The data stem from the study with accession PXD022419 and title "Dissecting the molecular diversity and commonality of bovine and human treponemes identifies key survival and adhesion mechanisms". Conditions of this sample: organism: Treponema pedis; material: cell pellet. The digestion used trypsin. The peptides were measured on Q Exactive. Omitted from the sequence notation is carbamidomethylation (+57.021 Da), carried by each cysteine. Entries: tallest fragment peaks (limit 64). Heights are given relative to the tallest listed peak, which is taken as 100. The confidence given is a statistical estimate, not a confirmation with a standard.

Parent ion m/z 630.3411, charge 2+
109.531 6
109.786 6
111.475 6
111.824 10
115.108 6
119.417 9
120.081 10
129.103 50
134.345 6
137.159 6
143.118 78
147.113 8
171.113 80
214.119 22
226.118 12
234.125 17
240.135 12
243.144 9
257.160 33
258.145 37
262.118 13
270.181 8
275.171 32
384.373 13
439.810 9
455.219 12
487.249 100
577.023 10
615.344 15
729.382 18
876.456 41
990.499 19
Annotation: 147.113 = y1, 275.171 = y2, 487.249 = y4, 615.344 = y5, 729.382 = y6, 876.456 = y7, 990.499 = y8, 171.113 = b2, 270.181 = b3, 129.103 = y1-H2O, 257.160 = y2-H2O, 258.145 = y2-NH3, 143.118 = a2, 214.119 = int(VN), 234.125 = int(NF-CO), 243.144 = int(NK), 262.118 = int(NF), 120.081 = imm. F
Hits:
1) VAVNFNKPDQK [confident]
Mods: none
Theoretical neutral mass: 1258.6670 Da
Bonds covered: 8 of 10
From protein: Carbamate kinase (arcC, S6A0G4)
Residues whose order the peaks leave open: V1-A2, P8-D9